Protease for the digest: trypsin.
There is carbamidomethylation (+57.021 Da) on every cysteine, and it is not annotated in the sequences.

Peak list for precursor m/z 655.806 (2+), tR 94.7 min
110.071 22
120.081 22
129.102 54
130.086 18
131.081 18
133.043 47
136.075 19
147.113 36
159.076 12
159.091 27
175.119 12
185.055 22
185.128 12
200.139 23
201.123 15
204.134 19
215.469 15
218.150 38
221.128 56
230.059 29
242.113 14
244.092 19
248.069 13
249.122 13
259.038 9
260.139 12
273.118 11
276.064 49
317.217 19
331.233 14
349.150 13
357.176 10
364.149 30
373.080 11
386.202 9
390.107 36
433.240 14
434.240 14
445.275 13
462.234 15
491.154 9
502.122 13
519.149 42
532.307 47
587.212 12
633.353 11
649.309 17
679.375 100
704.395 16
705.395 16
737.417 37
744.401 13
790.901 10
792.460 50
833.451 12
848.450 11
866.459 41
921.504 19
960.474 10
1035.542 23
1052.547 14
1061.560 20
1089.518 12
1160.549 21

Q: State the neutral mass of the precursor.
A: In daltons, 1309.597, from (m/z − 1.00728) × 2.

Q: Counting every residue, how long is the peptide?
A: 11 amino acid residues.

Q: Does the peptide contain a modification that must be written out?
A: No, there is none to report.

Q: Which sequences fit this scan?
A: {"CDNEIFSNIAK": 0.99}

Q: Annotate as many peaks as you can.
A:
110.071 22 unassigned
120.081 22 imm. F
129.102 54 y1-H2O
130.086 18 y1-NH3
131.081 18 unassigned
133.043 47 a1
136.075 19 unassigned
147.113 36 y1
159.076 12 unassigned
159.091 27 unassigned
175.119 12 unassigned
185.055 22 unassigned
185.128 12 internal-IA
200.139 23 y2-H2O
201.123 15 y2-NH3
204.134 19 unassigned
215.469 15 unassigned
218.150 38 y2
221.128 56 unassigned
230.059 29 unassigned
242.113 14 unassigned
244.092 19 internal-NE
248.069 13 a2
249.122 13 unassigned
259.038 9 unassigned
260.139 12 unassigned
273.118 11 unassigned
276.064 49 b2
317.217 19 unassigned
331.233 14 y3
349.150 13 internal-FSN
357.176 10 internal-NEI
364.149 30 unassigned
373.080 11 b3-NH3
386.202 9 internal-SNIA
390.107 36 b3
433.240 14 unassigned
434.240 14 unassigned
445.275 13 y4
462.234 15 internal-IFSN
491.154 9 a4
502.122 13 b4-NH3
519.149 42 b4
532.307 47 y5
587.212 12 unassigned
633.353 11 unassigned
649.309 17 unassigned
679.375 100 y6
704.395 16 unassigned
705.395 16 unassigned
737.417 37 unassigned
744.401 13 unassigned
790.901 10 unassigned
792.460 50 y7
833.451 12 unassigned
848.450 11 unassigned
866.459 41 unassigned
921.504 19 y8
960.474 10 unassigned
1035.542 23 y9
1052.547 14 unassigned
1061.560 20 unassigned
1089.518 12 unassigned
1160.549 21 unassigned